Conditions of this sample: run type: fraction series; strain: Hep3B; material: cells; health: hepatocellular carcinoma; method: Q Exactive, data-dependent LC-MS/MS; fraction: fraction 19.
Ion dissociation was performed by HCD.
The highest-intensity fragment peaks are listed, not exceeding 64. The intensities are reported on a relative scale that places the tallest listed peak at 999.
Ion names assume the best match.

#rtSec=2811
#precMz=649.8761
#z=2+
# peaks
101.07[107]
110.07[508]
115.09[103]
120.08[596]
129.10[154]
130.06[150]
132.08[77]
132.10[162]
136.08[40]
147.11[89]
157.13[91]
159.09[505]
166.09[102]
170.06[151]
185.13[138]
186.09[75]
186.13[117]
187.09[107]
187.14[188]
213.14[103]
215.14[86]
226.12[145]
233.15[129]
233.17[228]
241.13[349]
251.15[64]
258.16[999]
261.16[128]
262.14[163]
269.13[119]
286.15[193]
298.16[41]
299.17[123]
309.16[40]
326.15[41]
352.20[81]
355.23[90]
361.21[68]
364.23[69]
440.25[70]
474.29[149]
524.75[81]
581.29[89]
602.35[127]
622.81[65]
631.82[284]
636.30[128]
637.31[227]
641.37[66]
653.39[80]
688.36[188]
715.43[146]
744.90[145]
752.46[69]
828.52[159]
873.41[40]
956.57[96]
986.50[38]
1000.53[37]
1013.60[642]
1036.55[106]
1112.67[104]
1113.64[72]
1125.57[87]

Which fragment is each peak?
- 147.11: y1+
- 262.14: y2+
- 361.21: y3+
- 474.29: y4+
- 602.35: y5+
- 715.43: y6+
- 828.52: y7+
- 956.57: y8+
- 1013.60: y9+
- 1112.67: y10+
- 286.15: b2+
- 129.10: y1-H2O+
- 258.16: a2+
- 641.37: p-NH3++
- 299.17: int. GQL
- 355.23: int. QLL
- 101.07: immonium Q
- 159.09: immonium W

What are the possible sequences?
WVGQLLQLVDK
Confidence: high
Competing matches: none in contention

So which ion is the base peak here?
The ion a2+ accounts for m/z 258.16: the first 2 residues (WV), charge 1+, minus CO.

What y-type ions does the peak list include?
y1, y2, y3, y4, y5, y6, y7, y8, y9 and y10.

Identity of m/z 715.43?
m/z 715.43 is labelled y6+, which refers to the last 6 residues (LQLVDK), charge 1+.

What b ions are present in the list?
b2.